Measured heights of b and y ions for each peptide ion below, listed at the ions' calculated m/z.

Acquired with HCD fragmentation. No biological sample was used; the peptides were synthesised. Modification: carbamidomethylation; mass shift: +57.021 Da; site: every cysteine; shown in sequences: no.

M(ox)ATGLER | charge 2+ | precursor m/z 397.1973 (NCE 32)
```
(175.119,31%) [y1]
(219.080,48%) [b2]
(288.161,5%) [y5^2]
(304.162,19%) [y2]
(320.127,4%) [b3]
(323.680,1%) [y6^2]
(377.149,1%) [b4]
(417.246,11%) [y3]
(474.267,63%) [y4]
(490.233,1%) [b5]
(575.315,100%) [y5]
(646.352,30%) [y6]
```

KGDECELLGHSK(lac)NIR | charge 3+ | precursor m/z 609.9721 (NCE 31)
```
(175.119,34%) [y1]
(186.124,22%) [b2]
(288.203,7%) [y2]
(295.616,1%) [b5^2]
(301.151,12%) [b3]
(301.685,1%) [y4^2]
(345.201,3%) [y5^2]
(402.246,10%) [y3]
(413.730,68%) [y6^2]
(430.193,3%) [b4]
(442.241,29%) [y7^2]
(498.783,20%) [y8^2]
(501.732,2%) [b9^2]
(555.325,7%) [y9^2]
(590.224,1%) [b5]
(602.362,20%) [y4]
(619.846,4%) [y10^2]
(689.394,100%) [y5]
(699.862,1%) [y11^2]
(764.383,1%) [y12^2]
(770.857,4%) [b13^2]
(826.453,28%) [y6]
(832.351,1%) [b7]
(850.407,10%) [y14^2]
(883.474,87%) [y7]
(996.559,31%) [y8]
(1002.456,12%) [b9]
(1109.643,7%) [y9]
(1238.685,3%) [y10]
(1540.706,1%) [b13]
```

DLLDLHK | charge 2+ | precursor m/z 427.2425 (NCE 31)
```
(147.113,15%) [y1]
(229.118,51%) [b2]
(256.645,1%) [y4^2]
(284.172,26%) [y2]
(313.187,8%) [y5^2]
(342.202,5%) [b3]
(369.729,8%) [y6^2]
(397.256,25%) [y3]
(457.229,3%) [b4]
(512.283,39%) [y4]
(625.367,100%) [y5]
(707.372,2%) [b6]
(738.451,2%) [y6]
```

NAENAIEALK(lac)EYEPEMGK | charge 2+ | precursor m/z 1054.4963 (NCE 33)
```
(147.113,6%) [y1]
(186.087,25%) [b2]
(204.134,17%) [y2]
(315.130,28%) [b3]
(335.175,27%) [y3]
(429.173,6%) [b4]
(464.217,7%) [y4]
(500.210,31%) [b5]
(561.270,100%) [y5]
(613.294,5%) [b6]
(690.313,9%) [y6]
(813.374,3%) [b8]
(853.376,15%) [y7]
(926.458,2%) [b9]
(982.419,9%) [y8]
(1182.535,14%) [y9]
(1295.619,9%) [y10]
(1366.656,9%) [y11]
(1495.698,10%) [y12]
(1608.783,4%) [y13]
```

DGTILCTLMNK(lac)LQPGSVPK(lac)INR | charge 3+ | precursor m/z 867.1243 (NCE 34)
```
(173.056,1%) [b2]
(175.119,4%) [y1]
(274.103,14%) [b3]
(289.162,4%) [y2]
(350.211,7%) [y5^2]
(387.187,6%) [b4]
(399.745,1%) [y6^2]
(402.246,3%) [y3]
(500.271,4%) [b5]
(520.298,7%) [y9^2]
(602.362,2%) [y4]
(660.302,1%) [b6]
(699.415,43%) [y5]
(798.483,4%) [y6]
(857.929,1%) [b15^2]
(885.515,6%) [y7]
(942.537,9%) [y8]
(1039.589,100%) [y9]
(1119.517,1%) [b10]
(1167.648,11%) [y10]
(1280.732,4%) [y11]
(1480.848,1%) [y12]
(1594.891,1%) [y13]
```

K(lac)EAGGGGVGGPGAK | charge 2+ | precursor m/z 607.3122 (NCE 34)
```
(147.113,7%) [y1]
(218.150,3%) [y2]
(275.171,3%) [y3]
(330.166,34%) [b2]
(372.224,20%) [y4]
(401.203,22%) [b3]
(429.246,11%) [y5]
(458.225,2%) [b4]
(486.267,30%) [y6]
(585.336,4%) [y7]
(642.357,6%) [y8]
(699.378,9%) [y9]
(728.357,2%) [b8]
(756.400,15%) [y10]
(813.421,46%) [y11]
(884.458,100%) [y12]
(996.474,3%) [b12]
(1013.501,23%) [y13]
```